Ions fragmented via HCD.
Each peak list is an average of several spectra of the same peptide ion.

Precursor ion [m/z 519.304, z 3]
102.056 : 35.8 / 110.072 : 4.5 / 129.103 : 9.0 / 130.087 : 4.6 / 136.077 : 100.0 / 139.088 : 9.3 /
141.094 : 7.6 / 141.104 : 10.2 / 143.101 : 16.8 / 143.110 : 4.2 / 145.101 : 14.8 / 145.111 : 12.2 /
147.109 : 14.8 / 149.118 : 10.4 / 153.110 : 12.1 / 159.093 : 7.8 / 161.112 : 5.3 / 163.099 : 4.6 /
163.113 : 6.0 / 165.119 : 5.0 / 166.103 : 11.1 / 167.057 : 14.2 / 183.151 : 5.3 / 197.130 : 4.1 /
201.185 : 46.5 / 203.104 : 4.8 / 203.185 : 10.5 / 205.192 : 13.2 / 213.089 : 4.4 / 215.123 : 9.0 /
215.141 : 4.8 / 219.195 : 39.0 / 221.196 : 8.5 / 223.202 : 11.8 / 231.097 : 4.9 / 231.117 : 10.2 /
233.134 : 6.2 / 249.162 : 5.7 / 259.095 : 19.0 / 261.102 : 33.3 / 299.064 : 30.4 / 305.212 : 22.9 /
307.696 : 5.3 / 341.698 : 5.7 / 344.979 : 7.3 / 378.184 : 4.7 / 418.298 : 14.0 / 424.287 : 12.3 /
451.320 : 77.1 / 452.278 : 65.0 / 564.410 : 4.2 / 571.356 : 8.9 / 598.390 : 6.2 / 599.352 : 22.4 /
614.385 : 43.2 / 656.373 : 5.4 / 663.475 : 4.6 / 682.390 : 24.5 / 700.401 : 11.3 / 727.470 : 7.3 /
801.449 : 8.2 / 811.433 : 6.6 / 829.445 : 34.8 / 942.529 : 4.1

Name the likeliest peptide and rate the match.
[+304.2054]-FFTELYK[+304.2054]
Assignment confidence: 99%

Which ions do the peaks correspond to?
ion	m/z
Imm-E	102.056
Imm-Y	136.077
internal TE-CO	203.104
internal TE-H2O	213.089
internal TE	231.097
tag ion	305.212
y2^2+	307.696
a1	424.287
y1	451.320
a2	571.356
b2	599.352
y2	614.385
b3-H2O	682.390
b3	700.401
y3	727.470
a4	801.449
b4-H2O	811.433
b4	829.445
b5	942.529

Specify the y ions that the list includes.
y1, y2 and y3.